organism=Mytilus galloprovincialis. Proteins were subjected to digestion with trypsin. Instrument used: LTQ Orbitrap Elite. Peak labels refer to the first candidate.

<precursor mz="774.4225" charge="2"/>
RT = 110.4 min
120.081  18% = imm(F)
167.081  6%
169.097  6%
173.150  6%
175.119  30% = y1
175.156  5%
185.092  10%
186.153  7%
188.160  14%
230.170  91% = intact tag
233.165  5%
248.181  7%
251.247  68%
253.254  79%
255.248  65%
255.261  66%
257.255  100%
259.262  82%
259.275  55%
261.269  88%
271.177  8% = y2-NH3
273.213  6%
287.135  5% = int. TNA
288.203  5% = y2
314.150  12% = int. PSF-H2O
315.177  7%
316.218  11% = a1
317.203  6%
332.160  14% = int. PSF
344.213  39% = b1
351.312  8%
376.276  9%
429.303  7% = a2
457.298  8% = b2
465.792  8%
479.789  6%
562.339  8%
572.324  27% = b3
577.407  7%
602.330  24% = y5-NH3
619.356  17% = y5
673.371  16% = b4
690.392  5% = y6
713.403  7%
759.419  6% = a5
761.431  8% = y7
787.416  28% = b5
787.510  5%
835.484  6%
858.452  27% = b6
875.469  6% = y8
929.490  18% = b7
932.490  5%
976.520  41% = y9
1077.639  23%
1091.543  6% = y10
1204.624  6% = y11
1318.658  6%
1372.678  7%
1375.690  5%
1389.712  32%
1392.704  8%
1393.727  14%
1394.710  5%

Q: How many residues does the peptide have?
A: Peptide length = 12 residues.

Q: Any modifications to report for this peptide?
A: The answer is yes: a TMT 6/10/11-plex tag on the N-terminus.

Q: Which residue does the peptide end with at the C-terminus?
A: Residue: arginine (R).

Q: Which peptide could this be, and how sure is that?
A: [TMT6plex]-NIDTNAAPSFIR (99%)

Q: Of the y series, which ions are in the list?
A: y1, y2, y5, y6, y7, y8, y9, y10 and y11.